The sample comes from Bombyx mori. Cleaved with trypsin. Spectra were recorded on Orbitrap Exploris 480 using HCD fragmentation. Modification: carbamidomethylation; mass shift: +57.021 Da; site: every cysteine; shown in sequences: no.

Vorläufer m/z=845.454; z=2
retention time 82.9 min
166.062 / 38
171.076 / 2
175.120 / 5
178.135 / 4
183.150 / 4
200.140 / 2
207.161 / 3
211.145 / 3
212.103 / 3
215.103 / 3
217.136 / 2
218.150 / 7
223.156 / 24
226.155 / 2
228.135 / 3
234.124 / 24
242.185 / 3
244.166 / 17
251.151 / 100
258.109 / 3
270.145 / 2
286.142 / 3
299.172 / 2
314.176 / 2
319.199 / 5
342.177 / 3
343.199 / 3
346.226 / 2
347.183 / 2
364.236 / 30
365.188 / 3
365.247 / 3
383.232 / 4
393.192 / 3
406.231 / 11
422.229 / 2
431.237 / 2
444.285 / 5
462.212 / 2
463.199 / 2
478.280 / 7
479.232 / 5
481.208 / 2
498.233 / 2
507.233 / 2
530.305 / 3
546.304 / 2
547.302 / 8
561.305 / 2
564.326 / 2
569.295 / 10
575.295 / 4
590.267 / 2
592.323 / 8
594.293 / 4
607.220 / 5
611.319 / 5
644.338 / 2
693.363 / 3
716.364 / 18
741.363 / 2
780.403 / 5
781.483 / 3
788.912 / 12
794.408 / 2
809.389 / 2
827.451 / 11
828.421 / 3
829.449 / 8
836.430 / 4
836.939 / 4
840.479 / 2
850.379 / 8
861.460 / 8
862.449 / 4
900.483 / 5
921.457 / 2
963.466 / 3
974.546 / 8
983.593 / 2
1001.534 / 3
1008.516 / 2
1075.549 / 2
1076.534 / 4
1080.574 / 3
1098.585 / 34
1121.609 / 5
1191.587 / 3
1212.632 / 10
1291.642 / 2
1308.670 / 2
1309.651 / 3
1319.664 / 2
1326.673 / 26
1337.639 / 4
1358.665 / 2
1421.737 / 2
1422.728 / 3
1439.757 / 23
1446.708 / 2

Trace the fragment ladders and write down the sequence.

The uncharged mass of the precursor at m/z 845.454 (2+) is 1688.893 Da.

Reading from the C-terminal end, the y series starts at water plus a proton (19.018):
y2 218.150: +199.132 = perhaps A + K (order unknown)
y3 319.199: +101.049 = T
y4 406.231: +87.032 = S
y5 569.295: +163.064 = Y
y6 716.364: +147.069 = F
y7 829.449: +113.085 = L/I
y8 900.483: +71.034 = A
y9 1001.534: +101.051 = T
y10 1098.585: +97.051 = P
y11 1212.632: +114.047 = N
y12 1326.673: +114.041 = N
y13 1439.757: +113.084 = L/I
Last y ion to whole peptide (MH+): 250.14 = perhaps H + L/I (order unknown)

b-ion ladder, read starting at the N-terminus, from a single proton (1.007):
b2 251.151: +250.144 = perhaps H + L/I (order unknown)
b3 364.236: +113.085 = L/I
b4 478.280: +114.044 = N
b5 592.323: +114.043 = N
b(n) 861.460: +269.137 = an unresolved gap
b(n) 974.546: +113.086 = L/I
b(n) 1121.609: +147.063 = F

Putting the steps together: [250.144]LNNPTALFYST[199.132]. This is not a full sequence. Leu and Ile weigh the same, so both are written L.

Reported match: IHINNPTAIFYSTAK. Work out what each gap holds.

250.144: IH, 250.143 by calculation
199.132: AK, 199.132 by calculation
The whole peptide comes to 1688.889 Da, against 1688.893 measured.

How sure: confident
What each peak is:
y(2)+ 218.15
y(3)+ 319.20
y(4)+ 406.23
y(5)+ 569.30
y(6)+ 716.36
y(7)+ 829.45
y(8)+ 900.48
y(9)+ 1001.53
y(10)+ 1098.59
y(11)+ 1212.63
y(12)+ 1326.67
y(13)+ 1439.76
y(14)++ 788.91
b(2)+ 251.15
b(3)+ 364.24
b(4)+ 478.28
b(5)+ 592.32
b(8)+ 861.46
b(8)++ 431.24
b(9)+ 974.55
b(10)+ 1121.61
b(10)++ 561.31
y(2)-H2O+ 200.14
y(10)-H2O+ 1080.57
y(12)-H2O+ 1308.67
y(12)-NH3+ 1309.65
y(13)-H2O+ 1421.74
y(13)-NH3+ 1422.73
y(14)-NH3++ 780.40
b(3)-H2O+ 346.23
b(5)-NH3+ 575.30
b(8)-H2O++ 422.23
a(2)+ 223.16
a(5)+ 564.33
prec-NH3++ 836.94
int NP 212.10
int IN 228.14
int PTA 270.15
int INN 342.18
int PTAI 383.23
int PTAIFY 693.36